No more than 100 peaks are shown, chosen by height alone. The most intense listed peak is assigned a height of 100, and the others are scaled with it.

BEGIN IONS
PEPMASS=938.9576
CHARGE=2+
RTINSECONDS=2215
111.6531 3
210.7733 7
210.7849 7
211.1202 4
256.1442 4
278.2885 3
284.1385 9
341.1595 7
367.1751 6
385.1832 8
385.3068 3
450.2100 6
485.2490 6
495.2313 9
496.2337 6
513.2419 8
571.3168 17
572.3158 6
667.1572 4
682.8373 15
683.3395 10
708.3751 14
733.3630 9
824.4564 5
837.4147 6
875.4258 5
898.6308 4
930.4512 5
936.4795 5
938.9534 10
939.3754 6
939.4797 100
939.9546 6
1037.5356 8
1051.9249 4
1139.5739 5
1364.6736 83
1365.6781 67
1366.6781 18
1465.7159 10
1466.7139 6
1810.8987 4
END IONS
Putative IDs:
* AGPWTPETTVEHPEAVR (confidence 0.90)
Mods: none; Elemental formula: C83H125N23O27; Intensity explained: 66%; From protein: Betaine--homocysteine S-methyltransferase 1-like isoform X1 (LOC116297504, A0A6P8I1E8); Stretches of unproven order: A1-W4, P6-T8, P13-R17
Explained peaks: [(1364.6736, "y12"), (1365.6781, "y12+i"), (1366.6781, "y12+2i"), (571.3168, "y5"), (682.8373, "y12^2"), (708.3751, "y6"), (683.3395, "y12^2+i"), (938.9534, "precursor^2"), (1465.7159, "y13"), (495.2313, "b5-H2O"), (284.1385, "int. PW"), (733.3630, "y13^2"), (385.1832, "int. PWT"), (513.2419, "b5"), (1037.5356, "y9"), (341.1595, "int. GPW"), (837.4147, "y7"), (485.2490, "a5"), (1466.7139, "y13+i"), (496.2337, "b5-H2O+i"), (367.1751, "int. PWT-H2O"), (572.3158, "y5+i"), (930.4512, "precursor-NH3^2"), (936.4795, "y8"), (256.1442, "int. PW-CO")]

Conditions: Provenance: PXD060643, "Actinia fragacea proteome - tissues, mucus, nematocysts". Biological source: Actinia fragacea. Proteome survey of the sea anemone Actinia fragacea, comparing the venomous nematocyst extract with four tissues (acrorhagi, tentacles, mesenteric filaments, column) and mucus secretion. Nematocysts were isolated from pooled tentacles of specimen batches, and tissues and mucus were dissected from three specimens, to catalogue toxins, antimicrobial peptides and other bioactive proteins. Sample details: extract: SDT buffer protein extract, trypsin digest. The proteins were cleaved with trypsin. Instrument used: Q Exactive HF.